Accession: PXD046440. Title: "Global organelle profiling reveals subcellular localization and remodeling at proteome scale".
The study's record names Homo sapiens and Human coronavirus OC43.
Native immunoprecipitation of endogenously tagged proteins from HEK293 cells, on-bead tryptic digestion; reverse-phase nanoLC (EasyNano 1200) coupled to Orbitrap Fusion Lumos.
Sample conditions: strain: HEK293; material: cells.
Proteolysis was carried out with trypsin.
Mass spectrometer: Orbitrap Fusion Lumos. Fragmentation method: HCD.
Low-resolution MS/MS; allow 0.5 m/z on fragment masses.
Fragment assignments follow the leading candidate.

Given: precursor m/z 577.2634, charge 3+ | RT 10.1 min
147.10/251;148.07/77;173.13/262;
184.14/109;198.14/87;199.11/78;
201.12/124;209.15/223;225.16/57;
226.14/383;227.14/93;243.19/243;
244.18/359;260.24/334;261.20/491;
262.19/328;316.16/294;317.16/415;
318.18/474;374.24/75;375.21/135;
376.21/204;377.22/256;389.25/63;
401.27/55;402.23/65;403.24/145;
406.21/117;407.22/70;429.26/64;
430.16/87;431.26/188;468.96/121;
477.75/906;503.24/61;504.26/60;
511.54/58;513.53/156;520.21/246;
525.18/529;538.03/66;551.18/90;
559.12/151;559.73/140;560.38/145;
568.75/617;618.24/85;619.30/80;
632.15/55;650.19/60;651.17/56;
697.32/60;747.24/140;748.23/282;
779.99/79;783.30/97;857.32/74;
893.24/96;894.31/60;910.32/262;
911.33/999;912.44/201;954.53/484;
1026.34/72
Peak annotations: 147.10 [y1 +K] | 244.18 [y2 +P] | 632.15 [y6] | 1026.34 [y10] | 318.18 [b3 +ETS] | 401.27 [b7 2+] | 226.14 [y2-H2O] | 429.26 [b4-H2O] | 783.30 [b7-H2O or b15-H2O 2+]
Plausible peptides:
#1 ETSEEKPPAEGSEDPK | 0.90
Modifications: none
Formula: C71H112N18O32
Precursor mass error: -0.4 ppm
Share of listed intensity explained: 14%
Bond coverage: 6 of 15
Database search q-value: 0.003
From protein: Testis-expressed protein 2 (TEX2, Q8IWB9)